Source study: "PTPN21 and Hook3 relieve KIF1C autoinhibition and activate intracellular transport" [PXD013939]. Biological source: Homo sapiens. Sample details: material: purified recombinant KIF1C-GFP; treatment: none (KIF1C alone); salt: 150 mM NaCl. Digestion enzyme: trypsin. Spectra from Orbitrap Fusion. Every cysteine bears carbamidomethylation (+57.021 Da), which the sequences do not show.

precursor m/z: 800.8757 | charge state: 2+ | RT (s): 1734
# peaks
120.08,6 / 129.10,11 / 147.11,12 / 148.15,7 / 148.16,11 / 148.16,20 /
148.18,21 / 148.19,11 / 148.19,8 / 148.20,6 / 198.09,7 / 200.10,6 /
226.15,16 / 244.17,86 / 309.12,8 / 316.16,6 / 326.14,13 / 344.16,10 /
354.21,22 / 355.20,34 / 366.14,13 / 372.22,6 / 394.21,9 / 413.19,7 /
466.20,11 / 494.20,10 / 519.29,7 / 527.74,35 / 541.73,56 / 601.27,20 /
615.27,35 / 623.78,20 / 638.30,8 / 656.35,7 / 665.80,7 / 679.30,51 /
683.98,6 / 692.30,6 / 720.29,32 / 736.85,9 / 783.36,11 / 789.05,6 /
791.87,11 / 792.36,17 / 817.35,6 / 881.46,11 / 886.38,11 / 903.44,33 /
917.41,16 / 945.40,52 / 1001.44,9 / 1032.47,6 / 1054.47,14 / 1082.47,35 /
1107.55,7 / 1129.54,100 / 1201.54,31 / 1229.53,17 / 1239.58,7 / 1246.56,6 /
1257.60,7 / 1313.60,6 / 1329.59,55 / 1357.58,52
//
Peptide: GAGSAQPEPQHFQPK plus a sodium ion in place of a proton (+21.982 Da), site not determined
ID confidence: 90%
Protein match: Kinesin-like protein KIF1C (KIF1C, O43896) | Residues: 1042-1056 | Species: Homo sapiens
Annotation: y1 at 147.11; y2 at 244.17; y3 at 372.22; y4 at 519.29; y5 at 656.35; y7 at 881.46; y9 at 1129.54; y10 at 1257.60; y13++ at 736.85; b5 at 344.16; b8 at 720.29; b9 at 817.35; b10 at 945.40; b11 at 1082.47; b11++ at 541.73; b12 at 1229.53; b12++ at 615.27; b13 at 1357.58; b13++ at 679.30; y1-H2O at 129.10; y2-H2O at 226.15; y3-H2O at 354.21; y3-NH3 at 355.20; y10-H2O at 1239.58; b5-H2O at 326.14; a5 at 316.16; a8 at 692.30; a10 at 917.41; a11 at 1054.47; a12 at 1201.54; a13 at 1329.59; precursor-H2O++ at 791.87; precursor-NH3++ at 792.36; internal AQ at 200.10; internal QHF at 413.19; internal PQHFQ at 638.30; F immonium at 120.08